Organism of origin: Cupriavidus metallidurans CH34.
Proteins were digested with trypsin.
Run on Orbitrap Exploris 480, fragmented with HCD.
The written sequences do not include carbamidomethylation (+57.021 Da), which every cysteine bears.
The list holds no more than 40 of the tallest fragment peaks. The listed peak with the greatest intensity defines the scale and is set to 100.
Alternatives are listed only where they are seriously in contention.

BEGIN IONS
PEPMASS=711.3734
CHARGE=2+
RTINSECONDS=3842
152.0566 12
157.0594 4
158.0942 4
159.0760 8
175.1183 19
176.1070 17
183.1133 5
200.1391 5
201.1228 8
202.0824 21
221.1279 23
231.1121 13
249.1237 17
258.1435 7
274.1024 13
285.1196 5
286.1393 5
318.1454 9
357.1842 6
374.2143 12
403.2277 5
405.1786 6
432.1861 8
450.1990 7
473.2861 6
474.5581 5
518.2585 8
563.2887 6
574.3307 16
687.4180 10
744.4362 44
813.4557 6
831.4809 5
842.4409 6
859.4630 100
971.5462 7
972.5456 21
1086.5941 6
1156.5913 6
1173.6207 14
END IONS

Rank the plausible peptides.
FTSNIN(deam)GLTVAQR [confident, 99%]

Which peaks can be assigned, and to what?
- y1-17, 158.0942
- y1, 175.1183
- internal TV-18, 183.1133
- internal TV, 201.1228
- internal SN, 202.0824
- a2, 221.1279
- b2-18, 231.1121
- b2, 249.1237
- internal IN(deam)G, 286.1393
- b3-18, 318.1454
- y3-17, 357.1842
- y3, 374.2143
- b4-18, 432.1861
- b4, 450.1990
- y4, 473.2861
- b5, 563.2887
- y5, 574.3307
- y6, 687.4180
- y7, 744.4362
- y8-17, 842.4409
- y8, 859.4630
- y9, 972.5456
- y10, 1086.5941
- y11-17, 1156.5913
- y11, 1173.6207